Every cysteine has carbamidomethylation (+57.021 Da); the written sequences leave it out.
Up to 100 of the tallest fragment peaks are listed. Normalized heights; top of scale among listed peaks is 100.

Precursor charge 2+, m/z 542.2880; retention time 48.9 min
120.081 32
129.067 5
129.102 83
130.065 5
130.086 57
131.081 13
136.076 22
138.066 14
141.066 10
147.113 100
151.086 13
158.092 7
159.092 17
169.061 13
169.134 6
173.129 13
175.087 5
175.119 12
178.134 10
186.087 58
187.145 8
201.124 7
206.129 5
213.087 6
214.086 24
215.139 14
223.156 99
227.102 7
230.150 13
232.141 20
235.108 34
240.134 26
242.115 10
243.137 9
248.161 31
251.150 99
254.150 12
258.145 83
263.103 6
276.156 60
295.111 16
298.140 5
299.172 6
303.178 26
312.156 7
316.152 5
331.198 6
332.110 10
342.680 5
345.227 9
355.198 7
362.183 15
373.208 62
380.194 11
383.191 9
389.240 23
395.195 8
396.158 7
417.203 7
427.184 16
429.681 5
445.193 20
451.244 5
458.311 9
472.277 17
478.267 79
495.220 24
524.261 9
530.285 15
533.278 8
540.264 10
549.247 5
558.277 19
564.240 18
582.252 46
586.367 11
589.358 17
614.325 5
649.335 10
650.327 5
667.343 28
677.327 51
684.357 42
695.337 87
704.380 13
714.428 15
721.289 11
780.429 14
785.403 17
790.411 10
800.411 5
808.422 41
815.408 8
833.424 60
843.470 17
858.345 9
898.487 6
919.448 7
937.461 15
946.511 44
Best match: ANITPDVPEK - 0.99
Modifications: none
Chemical formula: C47H78N12O17
Monoisotopic mass: 1082.5608 Da
Precursor mass error: +0.6 ppm
Backbone bonds with an ion: 7 of 9
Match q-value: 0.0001
Stretches of unproven order: A1-N2, P5-D6
Ions assigned: 147.11 y1, 276.16 y2, 373.21 y3, 472.28 y4, 684.36 y6, 342.68 y6^2, 785.40 y7, 898.49 y8, 186.09 b2, 299.17 b3, 808.42 b8, 937.46 b9, 129.10 y1-18, 130.09 y1-17, 258.15 y2-18, 355.20 y3-18, 169.06 b2-17, 383.19 b4-17, 790.41 b8-18, 919.45 b9-18, 158.09 a2, 780.43 a8, 533.28 parent-18^2, 312.16 PDV internal

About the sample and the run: Sample: Bombyx mori. Sample conditions: material: whole animal; time: egg, freshly laid (white); stage: egg. The proteins underwent trypsin digestion. Fragment spectra were generated by HCD and measured on Orbitrap Exploris 480.